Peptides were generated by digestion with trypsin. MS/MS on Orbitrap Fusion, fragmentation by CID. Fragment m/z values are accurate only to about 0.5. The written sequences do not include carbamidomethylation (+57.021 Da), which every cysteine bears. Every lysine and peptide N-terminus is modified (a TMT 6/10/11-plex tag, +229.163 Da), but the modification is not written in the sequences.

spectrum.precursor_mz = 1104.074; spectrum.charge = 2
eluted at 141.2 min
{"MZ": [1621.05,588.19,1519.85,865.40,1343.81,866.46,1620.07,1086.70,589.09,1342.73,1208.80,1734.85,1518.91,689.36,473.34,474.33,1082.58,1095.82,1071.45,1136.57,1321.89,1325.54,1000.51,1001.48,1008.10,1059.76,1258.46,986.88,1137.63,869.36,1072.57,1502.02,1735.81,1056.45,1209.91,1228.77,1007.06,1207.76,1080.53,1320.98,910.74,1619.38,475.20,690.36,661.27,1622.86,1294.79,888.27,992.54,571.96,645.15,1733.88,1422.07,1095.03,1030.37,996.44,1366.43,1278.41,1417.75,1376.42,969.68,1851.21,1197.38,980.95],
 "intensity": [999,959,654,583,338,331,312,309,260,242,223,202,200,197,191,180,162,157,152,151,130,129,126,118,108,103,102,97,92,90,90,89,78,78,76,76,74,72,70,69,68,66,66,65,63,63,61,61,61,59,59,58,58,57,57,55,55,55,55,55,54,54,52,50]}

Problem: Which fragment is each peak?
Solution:
473.34  b2
588.19  b3
589.09  b3 13C
689.36  b4
690.36  b4 13C
865.40  y7
866.46  y7 13C
869.36  b6-H2O
1000.51  b7
1071.45  b8
1072.57  b8 13C
1095.03  precursor-H2O 2+
1136.57  y10
1137.63  y10 13C
1207.76  y11
1325.54  b11-NH3
1342.73  b11
1518.91  y14
1620.07  y15
1733.88  b14
1734.85  y16
1735.81  y16 13C

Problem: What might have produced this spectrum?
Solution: ENDTPTIAGVDYVESVLR 99%

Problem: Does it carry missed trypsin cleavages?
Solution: No missed sites.